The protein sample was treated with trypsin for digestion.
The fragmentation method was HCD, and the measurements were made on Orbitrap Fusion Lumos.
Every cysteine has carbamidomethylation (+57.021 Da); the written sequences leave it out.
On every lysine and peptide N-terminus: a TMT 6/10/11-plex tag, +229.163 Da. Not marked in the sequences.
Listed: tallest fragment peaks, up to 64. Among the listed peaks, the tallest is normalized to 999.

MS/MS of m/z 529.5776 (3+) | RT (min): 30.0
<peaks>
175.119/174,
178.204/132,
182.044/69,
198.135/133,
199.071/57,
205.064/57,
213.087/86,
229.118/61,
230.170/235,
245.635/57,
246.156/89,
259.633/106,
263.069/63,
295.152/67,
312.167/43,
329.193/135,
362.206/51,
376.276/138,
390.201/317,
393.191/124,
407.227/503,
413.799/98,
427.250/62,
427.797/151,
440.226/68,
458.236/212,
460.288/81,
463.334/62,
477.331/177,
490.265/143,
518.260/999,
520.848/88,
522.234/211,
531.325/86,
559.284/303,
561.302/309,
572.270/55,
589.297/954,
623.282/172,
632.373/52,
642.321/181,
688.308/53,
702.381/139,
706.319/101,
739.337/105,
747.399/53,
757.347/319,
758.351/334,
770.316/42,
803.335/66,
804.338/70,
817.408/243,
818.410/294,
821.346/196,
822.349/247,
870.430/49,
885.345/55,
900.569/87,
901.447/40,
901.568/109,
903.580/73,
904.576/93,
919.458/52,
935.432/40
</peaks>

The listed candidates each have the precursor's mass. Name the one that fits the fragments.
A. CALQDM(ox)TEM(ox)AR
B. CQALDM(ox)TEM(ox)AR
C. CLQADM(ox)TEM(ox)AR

Selected: B, CQALDM(ox)TEM(ox)AR.

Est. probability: 0.99
Assigned peaks: y1 = 175.119, y2 = 246.156, y3 = 393.191, y4 = 522.234, y5 = 623.282, y6 = 770.316, y7 = 885.345, b1 = 390.201, b2 = 518.260, b3 = 589.297, b4 = 702.381, b5 = 817.408, y3-CH4SO = 329.193, y4-CH4SO = 458.236, y5-CH4SO = 559.284, y6-CH4SO = 706.319, y7-CH4SO = 821.346, b3-NH3 = 572.270, a1 = 362.206, a2 = 490.265, a3 = 561.302, internal LD = 229.118, internal DM(ox) = 263.069, cleaved tag = 230.170